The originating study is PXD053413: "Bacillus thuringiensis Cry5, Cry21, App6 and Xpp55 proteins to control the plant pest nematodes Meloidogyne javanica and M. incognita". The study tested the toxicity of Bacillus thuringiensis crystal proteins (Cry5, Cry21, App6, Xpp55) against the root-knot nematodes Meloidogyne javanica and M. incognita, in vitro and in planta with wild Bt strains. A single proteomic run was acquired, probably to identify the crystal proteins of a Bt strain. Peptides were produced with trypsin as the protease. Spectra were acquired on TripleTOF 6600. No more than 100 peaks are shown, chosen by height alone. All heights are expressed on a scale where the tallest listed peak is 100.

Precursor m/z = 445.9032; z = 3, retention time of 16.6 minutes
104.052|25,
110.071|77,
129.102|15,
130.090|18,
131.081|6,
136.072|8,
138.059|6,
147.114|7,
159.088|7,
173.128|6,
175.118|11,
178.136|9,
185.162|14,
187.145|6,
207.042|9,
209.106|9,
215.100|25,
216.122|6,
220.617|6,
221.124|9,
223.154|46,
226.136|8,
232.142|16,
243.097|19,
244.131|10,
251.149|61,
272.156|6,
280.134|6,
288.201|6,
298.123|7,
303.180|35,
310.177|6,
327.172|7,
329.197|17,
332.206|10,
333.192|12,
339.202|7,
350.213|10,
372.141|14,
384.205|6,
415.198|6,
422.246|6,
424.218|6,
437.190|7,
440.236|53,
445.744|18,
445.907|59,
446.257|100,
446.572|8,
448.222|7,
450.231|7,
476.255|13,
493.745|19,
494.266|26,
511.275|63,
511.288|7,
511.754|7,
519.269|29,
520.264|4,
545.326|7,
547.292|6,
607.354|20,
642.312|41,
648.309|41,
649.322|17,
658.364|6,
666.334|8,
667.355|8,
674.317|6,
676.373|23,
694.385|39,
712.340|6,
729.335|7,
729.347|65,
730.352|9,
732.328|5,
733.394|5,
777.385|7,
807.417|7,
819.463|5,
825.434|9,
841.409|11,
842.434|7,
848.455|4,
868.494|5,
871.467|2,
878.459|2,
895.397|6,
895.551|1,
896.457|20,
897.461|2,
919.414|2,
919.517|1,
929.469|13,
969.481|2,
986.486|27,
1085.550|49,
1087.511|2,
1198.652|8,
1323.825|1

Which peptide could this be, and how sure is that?
1. HLVGSLSMAHAGR, 0.99

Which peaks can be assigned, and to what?
ion	m/z
y1	175.118
y2	232.142
y3	303.180
y4	440.236
y4²⁺	220.617
y5	511.275
y6	642.312
y7	729.347
y8	842.434
y9	929.469
y10	986.486
y10²⁺	493.745
y11	1085.550
y12	1198.652
b2	251.149
b3	350.213
b5	494.266
b6	607.354
b7	694.385
b8	825.434
b9	896.457
b3-H2O	332.206
b5-H2O	476.255
b7-H2O	676.373
b8-H2O	807.417
b9-H2O	878.459
a2	223.154
int. VGS	244.131
M immonium	104.052
H immonium	110.071
y7+i	730.352
b9+i	897.461

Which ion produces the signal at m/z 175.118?
m/z 175.118 is identified as y1, representing the last residue (R), charge 1+.

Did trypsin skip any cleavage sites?
Zero missed sites.

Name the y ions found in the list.
y1, y2, y3, y4, y5, y6, y7, y8, y9, y10, y11 and y12.